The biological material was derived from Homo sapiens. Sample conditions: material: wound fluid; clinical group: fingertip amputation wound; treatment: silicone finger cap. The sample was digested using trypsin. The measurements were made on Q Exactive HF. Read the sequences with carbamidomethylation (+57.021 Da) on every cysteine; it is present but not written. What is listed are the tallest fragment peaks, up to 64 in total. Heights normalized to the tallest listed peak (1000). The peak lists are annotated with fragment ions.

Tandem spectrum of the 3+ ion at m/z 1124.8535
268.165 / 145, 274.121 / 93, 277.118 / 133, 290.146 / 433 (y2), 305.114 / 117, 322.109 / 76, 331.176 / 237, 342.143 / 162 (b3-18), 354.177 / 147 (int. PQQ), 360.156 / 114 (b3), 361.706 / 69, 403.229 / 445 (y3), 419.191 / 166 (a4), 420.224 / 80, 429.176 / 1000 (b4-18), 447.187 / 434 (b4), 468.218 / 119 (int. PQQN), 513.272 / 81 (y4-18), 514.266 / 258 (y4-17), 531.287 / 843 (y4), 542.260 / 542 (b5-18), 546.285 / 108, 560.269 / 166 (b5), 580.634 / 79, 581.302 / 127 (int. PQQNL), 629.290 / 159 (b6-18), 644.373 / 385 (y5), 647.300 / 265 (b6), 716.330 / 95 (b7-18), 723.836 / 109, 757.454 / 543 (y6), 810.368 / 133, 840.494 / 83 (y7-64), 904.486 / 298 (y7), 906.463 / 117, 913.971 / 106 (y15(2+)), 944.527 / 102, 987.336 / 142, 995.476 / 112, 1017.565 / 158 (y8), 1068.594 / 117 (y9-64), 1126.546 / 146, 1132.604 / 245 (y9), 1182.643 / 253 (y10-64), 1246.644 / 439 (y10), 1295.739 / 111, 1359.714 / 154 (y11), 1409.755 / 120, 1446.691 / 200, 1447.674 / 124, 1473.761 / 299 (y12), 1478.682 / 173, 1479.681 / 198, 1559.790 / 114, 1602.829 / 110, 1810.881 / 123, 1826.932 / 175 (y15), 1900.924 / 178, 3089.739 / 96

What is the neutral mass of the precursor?
3371.539 Da, where the mass equals 3 times (m/z − 1.00728).

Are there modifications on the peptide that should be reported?
Yes - cyclisation to pyroglutamate on the N-terminus, oxidation on M8 and oxidation on M23.

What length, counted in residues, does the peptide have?
Number of residues: 29.

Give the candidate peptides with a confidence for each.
{"[Gln->pyro-Glu]-QTFSISSM[Oxidation]SENGYDPQQNLNDLM[Oxidation]LLQLDR": "99%"}

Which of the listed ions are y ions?
y2, y3, y4, y5, y6, y7, y8, y9, y10, y11, y12 and y15.

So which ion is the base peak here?
The peak at m/z 429.176 belongs to b4-18, i.e. the first 4 residues (QTFS), charge 1+ after loss of water.

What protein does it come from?
Azurocidin (AZU1, P20160), residues 95 to 123.

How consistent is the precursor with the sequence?
Theory gives m/z 1124.8501; the error is then +3.0 ppm.